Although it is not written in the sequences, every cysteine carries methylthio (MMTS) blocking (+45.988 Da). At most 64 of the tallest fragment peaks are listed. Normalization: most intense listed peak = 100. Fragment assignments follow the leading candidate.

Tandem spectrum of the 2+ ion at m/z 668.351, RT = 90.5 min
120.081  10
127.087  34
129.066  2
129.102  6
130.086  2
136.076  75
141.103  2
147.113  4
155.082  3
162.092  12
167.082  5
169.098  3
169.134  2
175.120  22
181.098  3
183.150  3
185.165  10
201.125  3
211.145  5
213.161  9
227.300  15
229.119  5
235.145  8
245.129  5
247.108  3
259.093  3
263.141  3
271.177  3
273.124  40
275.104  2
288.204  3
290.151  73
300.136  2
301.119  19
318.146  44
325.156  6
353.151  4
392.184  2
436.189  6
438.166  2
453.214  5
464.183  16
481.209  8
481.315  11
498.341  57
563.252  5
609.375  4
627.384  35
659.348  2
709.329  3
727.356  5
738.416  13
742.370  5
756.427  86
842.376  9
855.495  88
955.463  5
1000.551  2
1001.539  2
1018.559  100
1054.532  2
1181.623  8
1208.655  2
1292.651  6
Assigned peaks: 175.120 y1 +R, 288.204 y2 +L, 498.341 y4 +PL, 627.384 y5 +E, 756.427 y6 +E, 855.495 y7 +V, 1018.559 y8 +Y, 1181.623 y9 +Y, 155.082 b1 +[Delta:H(2)C(2)]-Q, 318.146 b2 +Y, 481.209 b3 +Y, 271.177 y2-NH3, 481.315 y4-NH3, 609.375 y5-H2O, 738.416 y6-H2O, 1000.551 y8-H2O, 1001.539 y8-NH3, 300.136 b2-H2O, 301.119 b2-NH3, 464.183 b3-NH3, 563.252 b4-NH3, 127.087 a1, 290.151 a2, 453.214 a3, 659.348 parent-H2O²⁺, 183.150 internal-PL-CO, 201.125 internal-VE-CO, 211.145 internal-PL, 229.119 internal-VE, 235.145 internal-YV-CO, 259.093 internal-EE, 263.141 internal-YV, 392.184 internal-YVE, 136.076 imm Y
Best candidate: [Delta:H(2)C(2)]-QYYVEEPLLR (confidence 80%)
Observed mass: 1334.687 Da

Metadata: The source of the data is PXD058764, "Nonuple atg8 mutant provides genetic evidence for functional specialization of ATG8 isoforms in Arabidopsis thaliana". In terms of species, the sample is from Arabidopsis thaliana. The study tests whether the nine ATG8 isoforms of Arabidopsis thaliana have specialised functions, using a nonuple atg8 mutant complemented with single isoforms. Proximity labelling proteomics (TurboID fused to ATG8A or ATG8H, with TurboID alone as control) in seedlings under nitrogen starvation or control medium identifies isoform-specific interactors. The protease here was trypsin. Instrument = Orbitrap Exploris 480; fragmentation = HCD.